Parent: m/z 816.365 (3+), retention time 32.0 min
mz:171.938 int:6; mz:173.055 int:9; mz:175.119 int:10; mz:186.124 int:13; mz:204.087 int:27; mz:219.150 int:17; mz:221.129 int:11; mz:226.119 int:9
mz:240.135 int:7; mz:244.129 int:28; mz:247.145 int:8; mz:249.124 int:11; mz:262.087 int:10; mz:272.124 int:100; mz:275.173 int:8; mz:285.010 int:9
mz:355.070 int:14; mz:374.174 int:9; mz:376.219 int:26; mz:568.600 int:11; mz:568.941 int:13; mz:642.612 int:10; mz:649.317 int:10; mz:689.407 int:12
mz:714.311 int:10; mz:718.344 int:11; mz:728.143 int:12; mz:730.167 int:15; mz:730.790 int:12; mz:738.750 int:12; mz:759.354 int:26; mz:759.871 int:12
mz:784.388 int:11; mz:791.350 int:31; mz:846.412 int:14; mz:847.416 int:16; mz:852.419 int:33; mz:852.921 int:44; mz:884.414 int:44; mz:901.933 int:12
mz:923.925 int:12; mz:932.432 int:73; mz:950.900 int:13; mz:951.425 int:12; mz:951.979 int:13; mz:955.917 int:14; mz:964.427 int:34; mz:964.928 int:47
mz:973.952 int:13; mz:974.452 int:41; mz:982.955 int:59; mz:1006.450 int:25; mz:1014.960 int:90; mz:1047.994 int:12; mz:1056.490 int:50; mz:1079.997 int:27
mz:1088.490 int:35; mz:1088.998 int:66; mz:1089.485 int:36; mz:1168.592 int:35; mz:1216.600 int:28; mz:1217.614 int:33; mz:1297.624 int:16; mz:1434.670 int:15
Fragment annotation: b2 = 173.055 | a3 = 244.129 | b3 = 272.124 | y2 = 275.173 | y3 = 376.219 | y10^2+ = 649.317 | y6 = 847.416 | y14-64^2+ = 852.419 | y14-64^2+ isotope = 852.921 | y14^2+ = 884.414 | y15-64^2+ = 932.432 | y15-17^2+ = 955.917 | y15^2+ = 964.427 | y15^2+ isotope = 964.928 | y16-64^2+ = 982.955 | y16-17^2+ = 1006.450 | y16^2+ = 1014.960 | y17-64^2+ = 1056.490 | y17^2+ = 1088.490 | y17^2+ isotope = 1088.998 | y9 = 1168.592 | y10 = 1297.624 | y11 = 1434.670
Candidate: GDVFTC[Carbamidomethyl]SVM[Oxidation]HEALHNH[Carbamidomethyl]YTQK [likely, 65%]; GDVFTC[Carbamidomethyl]SVM[Oxidation]HEALH[Carbamidomethyl]NHYTQK [long shot, 5%]
These differ only in where the modification sits.
Observed mass: 2446.073 Da

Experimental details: The sample was obtained from Homo sapiens. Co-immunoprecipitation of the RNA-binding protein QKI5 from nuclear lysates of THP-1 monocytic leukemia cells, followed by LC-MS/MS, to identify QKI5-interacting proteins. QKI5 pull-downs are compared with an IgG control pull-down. The sample: strain: THP-1; material: nuclear lysate; treatment: anti-QKI5 immunoprecipitation. Proteins were digested with trypsin. Instrument and fragmentation method: Q Exactive, HCD.